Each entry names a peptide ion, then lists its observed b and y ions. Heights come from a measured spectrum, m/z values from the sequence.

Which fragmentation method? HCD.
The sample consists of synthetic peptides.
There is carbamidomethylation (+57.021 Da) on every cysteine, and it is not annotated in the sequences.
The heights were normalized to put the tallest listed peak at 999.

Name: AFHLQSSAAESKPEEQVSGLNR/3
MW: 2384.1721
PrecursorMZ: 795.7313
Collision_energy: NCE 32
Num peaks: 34
175.119 40 y1
289.162 20 y2
356.172 480 b3
402.246 10 y3
459.267 50 y4
469.256 140 b4
546.299 170 y5
564.786 180 y10++
597.314 110 b5
628.833 40 y11++
645.368 110 y6
672.349 30 y12++
684.346 60 b6
736.871 20 y13++
771.378 40 b7
772.389 50 y14++
773.426 120 y7
807.908 20 y15++
842.416 60 b8
851.424 30 y16++
894.940 100 y17++
902.469 190 y8
913.453 100 b9
958.969 110 y18++
1015.511 120 y19++
1031.512 110 y9
1042.495 100 b10
1084.041 20 y20++
1128.564 999 y10
1256.659 40 y11
1343.691 70 y12
1472.734 30 y13
1543.771 20 y14
1788.872 10 y17

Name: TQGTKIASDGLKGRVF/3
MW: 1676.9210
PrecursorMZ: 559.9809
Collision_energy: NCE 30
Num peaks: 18
166.086 138 y1
230.114 379 b2
287.135 69 b3
303.690 103 y5++
388.742 586 y7++
478.277 276 y4
489.772 34 y9++
525.291 138 y10++
581.833 207 y11++
606.372 207 y5
629.362 34 b6
645.880 138 y12++
696.404 103 y13++
724.915 999 y14++
776.478 69 y7
902.458 103 b9
978.537 34 y9
1049.574 69 y10

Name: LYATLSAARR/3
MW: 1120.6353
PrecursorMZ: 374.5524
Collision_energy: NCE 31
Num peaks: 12
175.119 270 y1
277.155 40 b2
280.667 40 y5++
337.209 90 y6++
387.733 230 y7++
402.257 20 y3
423.251 999 y8++
473.294 260 y4
504.783 609 y9++
560.326 100 y5
673.410 40 y6
774.458 30 y7